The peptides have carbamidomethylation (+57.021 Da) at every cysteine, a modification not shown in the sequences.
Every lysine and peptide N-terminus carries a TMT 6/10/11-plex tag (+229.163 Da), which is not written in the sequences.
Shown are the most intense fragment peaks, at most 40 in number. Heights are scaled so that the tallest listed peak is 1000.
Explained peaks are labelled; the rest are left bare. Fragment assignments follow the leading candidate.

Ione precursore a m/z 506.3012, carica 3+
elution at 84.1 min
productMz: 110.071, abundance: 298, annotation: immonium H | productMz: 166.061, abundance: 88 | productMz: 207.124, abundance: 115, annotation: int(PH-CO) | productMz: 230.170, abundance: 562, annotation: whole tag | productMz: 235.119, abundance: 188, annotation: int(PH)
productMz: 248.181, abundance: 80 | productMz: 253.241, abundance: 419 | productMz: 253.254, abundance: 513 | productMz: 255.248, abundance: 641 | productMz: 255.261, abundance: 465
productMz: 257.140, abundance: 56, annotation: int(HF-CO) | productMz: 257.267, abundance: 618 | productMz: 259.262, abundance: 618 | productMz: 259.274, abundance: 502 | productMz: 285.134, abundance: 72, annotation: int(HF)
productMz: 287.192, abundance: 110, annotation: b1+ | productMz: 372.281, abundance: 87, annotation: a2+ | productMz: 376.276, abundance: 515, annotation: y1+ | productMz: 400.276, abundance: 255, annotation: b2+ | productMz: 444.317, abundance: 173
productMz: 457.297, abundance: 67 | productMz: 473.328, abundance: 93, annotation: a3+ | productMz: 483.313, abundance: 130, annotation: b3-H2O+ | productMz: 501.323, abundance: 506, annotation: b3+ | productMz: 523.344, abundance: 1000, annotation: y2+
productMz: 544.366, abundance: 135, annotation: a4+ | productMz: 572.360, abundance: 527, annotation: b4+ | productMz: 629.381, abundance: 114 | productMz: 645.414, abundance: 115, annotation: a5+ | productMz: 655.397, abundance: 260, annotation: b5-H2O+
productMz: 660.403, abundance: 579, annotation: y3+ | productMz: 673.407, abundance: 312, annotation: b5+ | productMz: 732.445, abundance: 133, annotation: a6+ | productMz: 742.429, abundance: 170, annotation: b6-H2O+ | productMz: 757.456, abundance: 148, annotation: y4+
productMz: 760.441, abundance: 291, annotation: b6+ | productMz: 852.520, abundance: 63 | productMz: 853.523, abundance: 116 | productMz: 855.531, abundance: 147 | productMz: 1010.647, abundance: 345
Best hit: GLTATSPHFK (confident, 99%)
PTMs: only the fixed ones
Monoisotopic mass: 1515.8815 Da
Cleavages seen: 9 of 9
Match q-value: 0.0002
Species: Mytilus galloprovincialis
Neutral mass: 1515.882 Da
Residues the ladder does not order: none

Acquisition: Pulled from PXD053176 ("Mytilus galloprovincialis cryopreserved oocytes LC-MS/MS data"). The specimen is from Mytilus galloprovincialis. The sample: material: oocytes; multiplexed conditions: seawater control, DMSO 1.5 M, ethylene glycol 1.5 M, each cryoprotectant with flash freezing or monitored slow freezing; fraction: 7. Enzyme used for proteolysis: trypsin. The mass spectrometer used for acquisition was LTQ Orbitrap Elite.